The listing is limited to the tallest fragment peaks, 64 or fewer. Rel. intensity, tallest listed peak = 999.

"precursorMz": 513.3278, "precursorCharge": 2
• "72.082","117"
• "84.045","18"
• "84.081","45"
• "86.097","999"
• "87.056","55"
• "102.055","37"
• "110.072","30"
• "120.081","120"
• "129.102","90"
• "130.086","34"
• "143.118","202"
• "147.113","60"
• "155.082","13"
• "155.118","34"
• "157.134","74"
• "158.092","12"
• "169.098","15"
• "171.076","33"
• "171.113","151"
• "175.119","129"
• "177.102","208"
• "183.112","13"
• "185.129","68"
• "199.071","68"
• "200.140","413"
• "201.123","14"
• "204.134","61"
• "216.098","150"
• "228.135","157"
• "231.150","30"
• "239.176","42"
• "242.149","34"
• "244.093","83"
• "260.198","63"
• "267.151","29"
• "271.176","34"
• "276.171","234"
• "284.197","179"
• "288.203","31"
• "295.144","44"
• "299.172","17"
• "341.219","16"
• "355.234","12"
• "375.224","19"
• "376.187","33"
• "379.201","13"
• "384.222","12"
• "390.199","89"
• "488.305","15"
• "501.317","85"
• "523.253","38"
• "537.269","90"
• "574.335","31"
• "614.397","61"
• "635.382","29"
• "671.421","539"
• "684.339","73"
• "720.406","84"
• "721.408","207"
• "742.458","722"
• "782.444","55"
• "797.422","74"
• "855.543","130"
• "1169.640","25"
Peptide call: GIIAGLNVLR
Estimated probability: 0.50
Runners-up: GLIAGLNVLR, probability 0.50
The I/L forms fit the peaks equally well.
What each peak is, assuming the first:
• "72.082","117" immonium V
• "84.045","18" unknown
• "84.081","45" unknown
• "86.097","999" immonium L/I
• "87.056","55" immonium N
• "102.055","37" unknown
• "110.072","30" unknown
• "120.081","120" unknown
• "129.102","90" unknown
• "130.086","34" unknown
• "143.118","202" a_2
• "147.113","60" unknown
• "155.082","13" unknown
• "155.118","34" unknown
• "157.134","74" IA-CO internal
• "158.092","12" y_1-NH3
• "169.098","15" unknown
• "171.076","33" unknown
• "171.113","151" b_2
• "175.119","129" y_1
• "177.102","208" unknown
• "183.112","13" unknown
• "185.129","68" IA internal
• "199.071","68" unknown
• "200.140","413" LN-CO internal
• "201.123","14" unknown
• "204.134","61" unknown
• "216.098","150" unknown
• "228.135","157" LN internal
• "231.150","30" unknown
• "239.176","42" unknown
• "242.149","34" IAG internal
• "244.093","83" unknown
• "260.198","63" unknown
• "267.151","29" unknown
• "271.176","34" y_2-NH3
• "276.171","234" unknown
• "284.197","179" b_3
• "288.203","31" y_2
• "295.144","44" unknown
• "299.172","17" unknown
• "341.219","16" unknown
• "355.234","12" b_4
• "375.224","19" unknown
• "376.187","33" unknown
• "379.201","13" unknown
• "384.222","12" GLNV internal
• "390.199","89" unknown
• "488.305","15" unknown
• "501.317","85" y_4
• "523.253","38" unknown
• "537.269","90" unknown
• "574.335","31" unknown
• "614.397","61" y_5
• "635.382","29" unknown
• "671.421","539" y_6
• "684.339","73" unknown
• "720.406","84" unknown
• "721.408","207" unknown
• "742.458","722" y_7
• "782.444","55" unknown
• "797.422","74" unknown
• "855.543","130" y_8
• "1169.640","25" unknown

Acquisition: The biological material was derived from Verticillium dahliae JR2. The peptides result from digestion with trypsin. Recorded on Q Exactive HF. Fragment m/z values are singly charged equivalents where a charge could be assigned, and as recorded otherwise.